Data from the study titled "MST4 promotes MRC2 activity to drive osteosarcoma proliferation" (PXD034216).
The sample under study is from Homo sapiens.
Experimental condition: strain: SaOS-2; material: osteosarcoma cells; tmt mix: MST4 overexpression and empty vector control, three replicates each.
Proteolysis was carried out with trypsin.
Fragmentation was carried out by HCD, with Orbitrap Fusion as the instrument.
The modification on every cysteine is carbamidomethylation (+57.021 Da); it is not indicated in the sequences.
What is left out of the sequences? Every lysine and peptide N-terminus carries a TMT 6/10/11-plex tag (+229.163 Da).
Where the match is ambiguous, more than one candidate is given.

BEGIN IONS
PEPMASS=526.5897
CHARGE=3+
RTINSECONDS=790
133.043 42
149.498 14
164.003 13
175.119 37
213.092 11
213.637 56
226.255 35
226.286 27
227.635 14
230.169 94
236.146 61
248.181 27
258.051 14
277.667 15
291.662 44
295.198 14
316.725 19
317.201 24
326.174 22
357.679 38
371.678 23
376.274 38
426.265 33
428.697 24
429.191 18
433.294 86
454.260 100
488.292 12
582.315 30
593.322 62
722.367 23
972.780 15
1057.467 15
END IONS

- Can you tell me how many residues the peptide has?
  9 amino acid residues.

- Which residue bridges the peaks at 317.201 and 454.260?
  That is a gap of 137.059, so it matches histidine (H) (residue mass 137.059).

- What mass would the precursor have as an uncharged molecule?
  M = (m/z − 1.00728) × 3 = 1576.747 Da.

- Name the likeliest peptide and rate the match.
  * SHQCNECGK: 99%

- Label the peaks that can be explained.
  Imm-C(cam)	133.043
b2^2+	227.635
whole tag	230.169
b3^2+	291.662
b1	317.201
b4^2+	371.678
y1	376.274
a2	426.265
b5^2+	428.697
y2	433.294
b2	454.260
b3	582.315
y3	593.322
y4	722.367

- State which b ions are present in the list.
  b1, b2, b3, b4 and b5.

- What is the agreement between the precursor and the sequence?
  Compared with the calculated m/z (526.5903), the error amounts to -1.2 ppm.

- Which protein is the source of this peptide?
  Zinc finger and SCAN domain-containing protein 26 (ZSCAN26, Q16670), residues 393 to 401.